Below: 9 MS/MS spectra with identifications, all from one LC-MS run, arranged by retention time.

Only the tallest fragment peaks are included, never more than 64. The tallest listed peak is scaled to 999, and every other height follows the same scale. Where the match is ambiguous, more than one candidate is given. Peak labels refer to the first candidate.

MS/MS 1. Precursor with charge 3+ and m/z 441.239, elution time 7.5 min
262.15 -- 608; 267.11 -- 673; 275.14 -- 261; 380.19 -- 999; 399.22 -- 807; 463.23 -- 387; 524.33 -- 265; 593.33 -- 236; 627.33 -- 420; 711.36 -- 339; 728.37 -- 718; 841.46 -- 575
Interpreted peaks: y2 +SR 262.15, y3 +H 399.22, y5 +EV 627.33, y6 +T 728.37, y7 +L 841.46, y6-17 711.36, b4-18 463.23, int(EH) 267.11, int(IEH) 380.19
Best match: TIEHLTEVHSR
ID confidence: 0.99
PTMs: none
Explained intensity: 88%
Backbone bonds with an ion: 5 of 10

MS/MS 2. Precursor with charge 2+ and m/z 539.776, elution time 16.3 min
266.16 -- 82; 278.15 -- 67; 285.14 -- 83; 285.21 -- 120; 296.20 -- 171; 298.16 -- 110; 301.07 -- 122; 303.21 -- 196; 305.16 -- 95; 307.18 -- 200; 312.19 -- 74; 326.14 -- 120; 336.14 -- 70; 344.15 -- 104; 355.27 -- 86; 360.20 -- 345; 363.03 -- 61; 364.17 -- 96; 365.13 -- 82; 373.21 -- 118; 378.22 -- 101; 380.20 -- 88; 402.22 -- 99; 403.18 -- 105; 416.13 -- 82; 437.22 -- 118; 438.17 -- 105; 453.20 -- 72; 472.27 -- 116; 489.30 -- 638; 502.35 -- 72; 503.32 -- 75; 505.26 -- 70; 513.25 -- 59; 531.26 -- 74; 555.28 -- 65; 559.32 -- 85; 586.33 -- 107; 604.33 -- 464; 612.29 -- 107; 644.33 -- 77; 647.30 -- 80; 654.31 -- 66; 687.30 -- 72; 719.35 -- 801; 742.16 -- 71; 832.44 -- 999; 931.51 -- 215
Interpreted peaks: y2 +KR 303.21, y3 +W 489.30, y4 +D 604.33, y5 +D 719.35, y6 +L 832.44, y7 +V 931.51, b3 +M[Oxidation]VL 360.20, y3-17 472.27, p-17^2 531.26, int(LDD) 344.15
Best match: M[Oxidation]VLDDWKR
ID confidence: 0.99
PTMs: oxidation on M1
Explained intensity: 53%
Backbone bonds with an ion: 6 of 7

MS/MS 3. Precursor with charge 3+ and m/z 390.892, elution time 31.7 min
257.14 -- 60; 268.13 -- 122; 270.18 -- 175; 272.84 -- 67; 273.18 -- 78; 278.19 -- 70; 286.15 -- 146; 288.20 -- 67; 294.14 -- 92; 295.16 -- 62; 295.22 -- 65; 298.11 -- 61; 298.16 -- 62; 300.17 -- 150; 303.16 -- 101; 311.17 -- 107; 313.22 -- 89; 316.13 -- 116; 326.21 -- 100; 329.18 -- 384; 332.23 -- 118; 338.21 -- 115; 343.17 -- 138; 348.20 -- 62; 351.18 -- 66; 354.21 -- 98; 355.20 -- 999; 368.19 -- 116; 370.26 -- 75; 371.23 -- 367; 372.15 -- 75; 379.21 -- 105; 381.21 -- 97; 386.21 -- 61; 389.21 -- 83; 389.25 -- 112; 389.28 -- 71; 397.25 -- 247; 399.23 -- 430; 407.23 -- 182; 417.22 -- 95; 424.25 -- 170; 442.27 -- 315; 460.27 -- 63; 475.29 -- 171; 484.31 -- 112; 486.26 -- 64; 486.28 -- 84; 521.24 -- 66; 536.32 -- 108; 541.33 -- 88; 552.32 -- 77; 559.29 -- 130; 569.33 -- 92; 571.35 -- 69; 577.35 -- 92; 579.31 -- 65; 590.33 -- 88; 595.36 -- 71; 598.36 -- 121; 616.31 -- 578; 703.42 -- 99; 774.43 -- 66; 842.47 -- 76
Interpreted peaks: y4 559.29, y5 +G 616.31, y7 +LL 842.47, y8^2 +E 486.26, b3 +AKE 329.18, b4 +L 442.27, y3-18 355.20, b3-18 311.17, b4-18 424.25
Best match: AKELLGWEPK
ID confidence: 0.99
PTMs: none
Explained intensity: 32%
Backbone bonds with an ion: 5 of 9

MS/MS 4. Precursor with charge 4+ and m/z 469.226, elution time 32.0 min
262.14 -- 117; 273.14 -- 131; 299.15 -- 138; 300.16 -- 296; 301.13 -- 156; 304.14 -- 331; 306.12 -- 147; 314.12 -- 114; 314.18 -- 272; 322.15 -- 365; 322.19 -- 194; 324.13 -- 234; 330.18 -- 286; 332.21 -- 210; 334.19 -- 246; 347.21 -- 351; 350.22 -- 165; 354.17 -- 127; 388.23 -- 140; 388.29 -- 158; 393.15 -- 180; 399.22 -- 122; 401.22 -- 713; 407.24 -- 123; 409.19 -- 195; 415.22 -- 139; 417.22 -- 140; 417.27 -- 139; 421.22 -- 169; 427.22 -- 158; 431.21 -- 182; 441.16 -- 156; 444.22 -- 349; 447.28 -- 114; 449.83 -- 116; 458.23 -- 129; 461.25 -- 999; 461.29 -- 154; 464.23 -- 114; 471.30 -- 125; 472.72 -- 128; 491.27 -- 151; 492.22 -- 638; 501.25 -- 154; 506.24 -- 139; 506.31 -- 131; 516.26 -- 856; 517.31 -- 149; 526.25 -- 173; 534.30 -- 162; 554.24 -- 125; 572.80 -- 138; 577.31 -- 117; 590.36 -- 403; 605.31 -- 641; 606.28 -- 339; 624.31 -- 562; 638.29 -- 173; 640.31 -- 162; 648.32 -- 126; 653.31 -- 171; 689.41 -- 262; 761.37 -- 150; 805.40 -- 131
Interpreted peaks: y3 +TAR 347.21, y4 +N 461.25, y5 +Y 624.31, y6 +H 761.37, y3-17 330.18, y4-17 444.22, y5-17^2 304.14, y11-17^2 638.29, b8-18^2 417.22, int(SPH) 322.15, int(PHV) 334.19, int(HVL) 350.22, int(HVLG) 407.24, int(SPHV) 421.22
Best match: M[Oxidation]LSPHVLGM[Oxidation]DHYNTAR
ID confidence: 0.85
Also possible: other 0.15
PTMs: oxidation on M1 and oxidation on M9
Explained intensity: 30%
Backbone bonds with an ion: 4 of 15
Apparently also in the isolation window: HADPALLVSDLKK (3+), giving y3 388.29, b5 492.22, y5 590.36, b6 605.31

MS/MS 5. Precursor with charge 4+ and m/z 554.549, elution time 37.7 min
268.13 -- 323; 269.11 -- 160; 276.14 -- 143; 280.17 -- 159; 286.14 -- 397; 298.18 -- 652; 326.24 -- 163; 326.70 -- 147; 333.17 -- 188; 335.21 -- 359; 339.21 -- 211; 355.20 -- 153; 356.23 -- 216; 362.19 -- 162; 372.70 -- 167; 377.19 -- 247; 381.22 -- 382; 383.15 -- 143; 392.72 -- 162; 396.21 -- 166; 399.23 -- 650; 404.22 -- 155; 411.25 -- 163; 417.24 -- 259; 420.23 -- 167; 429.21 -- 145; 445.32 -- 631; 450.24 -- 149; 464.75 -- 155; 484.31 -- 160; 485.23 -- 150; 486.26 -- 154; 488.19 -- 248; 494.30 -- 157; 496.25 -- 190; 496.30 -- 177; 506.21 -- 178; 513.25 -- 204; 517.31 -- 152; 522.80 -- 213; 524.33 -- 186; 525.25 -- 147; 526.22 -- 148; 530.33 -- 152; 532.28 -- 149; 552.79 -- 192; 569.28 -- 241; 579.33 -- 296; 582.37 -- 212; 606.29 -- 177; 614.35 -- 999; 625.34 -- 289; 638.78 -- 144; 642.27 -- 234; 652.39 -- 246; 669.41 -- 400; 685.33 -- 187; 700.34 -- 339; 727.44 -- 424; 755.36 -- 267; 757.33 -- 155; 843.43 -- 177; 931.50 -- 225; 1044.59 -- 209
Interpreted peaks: y4 445.32, y5 +H 582.37, y6 +S 669.41, y6^2 335.21, y7^2 +D 392.72, y8 +F 931.50, y9 +L 1044.59, y9^2 522.80, y15^2 843.43, b4 417.24, y6-17 652.39, y6-17^2 326.70, b3-18 298.18, b4-18 399.23, int(NMH) 383.15, int(HLFD) 513.25
Best match: LTTTIGTTNMHLFDSHGKIK
ID confidence: 0.90
PTMs: none
Explained intensity: 32%
Backbone bonds with an ion: 8 of 19

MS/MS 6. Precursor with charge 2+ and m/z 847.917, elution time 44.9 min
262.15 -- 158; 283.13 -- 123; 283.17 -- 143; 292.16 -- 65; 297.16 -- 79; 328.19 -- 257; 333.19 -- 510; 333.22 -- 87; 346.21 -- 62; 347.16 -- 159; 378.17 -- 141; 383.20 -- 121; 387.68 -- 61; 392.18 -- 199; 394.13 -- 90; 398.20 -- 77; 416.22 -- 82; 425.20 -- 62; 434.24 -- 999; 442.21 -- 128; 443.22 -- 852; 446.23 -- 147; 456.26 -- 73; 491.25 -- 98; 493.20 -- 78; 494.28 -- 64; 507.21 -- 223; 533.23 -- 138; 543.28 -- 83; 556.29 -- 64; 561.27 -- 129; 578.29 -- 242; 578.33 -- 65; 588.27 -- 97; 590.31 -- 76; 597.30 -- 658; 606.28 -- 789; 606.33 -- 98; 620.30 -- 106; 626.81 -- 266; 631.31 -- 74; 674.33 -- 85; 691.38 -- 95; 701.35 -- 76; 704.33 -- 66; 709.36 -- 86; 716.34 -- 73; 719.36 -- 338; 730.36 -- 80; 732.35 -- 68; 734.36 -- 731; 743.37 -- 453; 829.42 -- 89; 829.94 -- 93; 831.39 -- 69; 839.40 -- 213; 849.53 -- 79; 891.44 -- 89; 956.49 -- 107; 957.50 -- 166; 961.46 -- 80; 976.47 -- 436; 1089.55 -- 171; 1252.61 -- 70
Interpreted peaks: y2 +SR 262.15, y3 +A 333.19, y4 +T 434.24, y5 +Y 597.30, y6 +H 734.36, y8 +QN 976.47, y9 +I 1089.55, y10 +Y 1252.61, y10^2 626.81, b3 +DLV 328.19, b4 +D 443.22, b5 +Y 606.28, b6 +I 719.36, b8 +QN 961.46, y4-18 416.22, b5-18 588.27, b6-18 701.35, a5 578.29, p-17^2 839.40, int(VDY) 378.17, int(DYI) 392.18, int(LVDY) 491.25
Best match: DLVDYIQNHYTASR
ID confidence: 0.99
PTMs: none
Explained intensity: 63%
Backbone bonds with an ion: 9 of 13

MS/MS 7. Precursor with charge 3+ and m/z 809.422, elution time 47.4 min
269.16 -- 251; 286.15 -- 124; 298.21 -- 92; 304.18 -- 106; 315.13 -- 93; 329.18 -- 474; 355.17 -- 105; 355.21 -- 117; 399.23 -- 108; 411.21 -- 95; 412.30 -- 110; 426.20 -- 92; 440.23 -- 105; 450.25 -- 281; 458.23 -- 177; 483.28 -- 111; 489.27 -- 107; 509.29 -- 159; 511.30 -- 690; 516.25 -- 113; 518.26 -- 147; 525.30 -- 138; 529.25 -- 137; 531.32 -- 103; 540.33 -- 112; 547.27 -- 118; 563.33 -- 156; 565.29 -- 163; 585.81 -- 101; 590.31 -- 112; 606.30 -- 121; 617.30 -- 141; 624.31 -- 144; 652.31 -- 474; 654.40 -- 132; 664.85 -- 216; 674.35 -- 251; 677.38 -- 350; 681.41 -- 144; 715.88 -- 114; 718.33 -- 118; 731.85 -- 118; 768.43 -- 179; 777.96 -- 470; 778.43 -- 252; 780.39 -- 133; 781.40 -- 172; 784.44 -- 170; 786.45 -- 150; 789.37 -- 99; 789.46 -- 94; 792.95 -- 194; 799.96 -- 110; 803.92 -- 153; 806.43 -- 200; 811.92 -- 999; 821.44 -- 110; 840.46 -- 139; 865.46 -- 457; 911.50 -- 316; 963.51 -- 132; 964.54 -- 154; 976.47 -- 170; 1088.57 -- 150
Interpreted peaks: y3 +FQR 450.25, y4 +L 563.33, y5 +N 677.38, y6 +T 778.43, y7 +S 865.46, b3 +SLQ 329.18, b4 +E 458.23, b6 +GH 652.31, b12^2 674.35, b13^2 +D 731.85, b14^2 +V 781.40, y2-17 286.15
Best match: SLQEGHPDLKELDVSTNLFQR
ID confidence: 0.99
PTMs: none
Explained intensity: 27%
Backbone bonds with an ion: 10 of 20

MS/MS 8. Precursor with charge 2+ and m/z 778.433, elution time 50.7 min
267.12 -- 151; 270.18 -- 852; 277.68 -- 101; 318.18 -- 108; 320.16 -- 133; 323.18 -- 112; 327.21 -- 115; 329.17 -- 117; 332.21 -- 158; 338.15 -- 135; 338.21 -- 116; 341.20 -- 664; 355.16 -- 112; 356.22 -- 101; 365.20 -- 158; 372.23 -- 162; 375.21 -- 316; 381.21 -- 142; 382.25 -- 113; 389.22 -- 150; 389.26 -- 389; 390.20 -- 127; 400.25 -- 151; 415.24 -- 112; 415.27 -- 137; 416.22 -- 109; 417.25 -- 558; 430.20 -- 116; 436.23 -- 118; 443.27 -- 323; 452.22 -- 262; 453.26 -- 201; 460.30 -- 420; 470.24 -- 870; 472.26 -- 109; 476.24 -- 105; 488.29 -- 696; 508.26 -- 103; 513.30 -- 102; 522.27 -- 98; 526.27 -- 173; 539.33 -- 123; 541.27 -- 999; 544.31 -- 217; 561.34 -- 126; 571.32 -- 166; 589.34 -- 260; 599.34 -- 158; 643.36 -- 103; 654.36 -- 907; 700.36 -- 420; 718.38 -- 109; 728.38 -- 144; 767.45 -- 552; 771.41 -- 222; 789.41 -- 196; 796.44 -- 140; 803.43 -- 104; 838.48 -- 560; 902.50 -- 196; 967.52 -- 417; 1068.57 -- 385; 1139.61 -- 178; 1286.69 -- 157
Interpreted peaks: y3 +HGK 341.20, y4 +E 470.24, y5 +A 541.27, y6 +L 654.36, y7 +L 767.45, y8 +A 838.48, y9 +E 967.52, y10 +T 1068.57, y11 +A 1139.61, y12 +F 1286.69, b3 +GVL 270.18, b4 +F 417.25, b5 +A 488.29, b6 +T 589.34, b7 +E 718.38, b8 +A 789.41, b9 +L 902.50, y4-18 452.22, y10-17^2 526.27, b6-18 571.32, b7-18 700.36, b8-18 771.41, a4 389.26, a5 460.30, int(AEH) 338.15
Best match: GVLFATEALLAEHGK
ID confidence: 0.99
PTMs: none
Explained intensity: 67%
Backbone bonds with an ion: 10 of 14

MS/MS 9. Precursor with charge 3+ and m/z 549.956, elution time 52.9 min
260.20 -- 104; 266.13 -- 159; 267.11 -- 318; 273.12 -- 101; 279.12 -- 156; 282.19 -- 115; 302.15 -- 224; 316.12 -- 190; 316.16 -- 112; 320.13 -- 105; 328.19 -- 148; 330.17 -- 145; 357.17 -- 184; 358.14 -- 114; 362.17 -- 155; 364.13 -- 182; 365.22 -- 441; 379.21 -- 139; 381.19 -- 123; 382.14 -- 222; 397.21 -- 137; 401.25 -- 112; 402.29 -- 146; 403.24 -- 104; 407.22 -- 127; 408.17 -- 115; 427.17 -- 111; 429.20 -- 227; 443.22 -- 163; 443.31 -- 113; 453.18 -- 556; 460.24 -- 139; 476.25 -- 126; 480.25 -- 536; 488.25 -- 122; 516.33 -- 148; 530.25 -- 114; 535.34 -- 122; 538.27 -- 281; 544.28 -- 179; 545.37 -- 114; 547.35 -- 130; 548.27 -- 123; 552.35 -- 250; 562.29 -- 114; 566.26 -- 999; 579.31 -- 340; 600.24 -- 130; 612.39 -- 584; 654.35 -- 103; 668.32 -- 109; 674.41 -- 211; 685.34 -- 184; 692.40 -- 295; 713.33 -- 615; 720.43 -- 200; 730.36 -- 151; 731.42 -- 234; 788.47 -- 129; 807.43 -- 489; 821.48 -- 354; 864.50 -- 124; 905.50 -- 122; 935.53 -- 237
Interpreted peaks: y3 +FAK 365.22, y4 +D 480.25, y5 +V 579.31, y6 +L 692.40, y7 +D 807.43, y8 +K 935.53, b2 +HE 267.11, b3 +D 382.14, b4 +A 453.18, b5 +L 566.26, b6 +F 713.33, b6^2 357.17, y5-17 562.29, b3-18 364.13, a5 538.27, a6 685.34, p-17^3 544.28, int(DLV) 328.19, int(VDF) 362.17, int(EDAL) 429.20, int(DLVD) 443.22
Best match: HEDALFKDLVDFAK
ID confidence: 0.99
PTMs: none
Explained intensity: 51%
Backbone bonds with an ion: 10 of 13

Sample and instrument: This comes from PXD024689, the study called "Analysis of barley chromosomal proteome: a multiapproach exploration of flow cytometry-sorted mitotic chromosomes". The sample under study is from Hordeum vulgare. Conditions of this sample: strain: Morex. Digestion of the proteins employed trypsin. The mass spectrometer used for acquisition was maXis.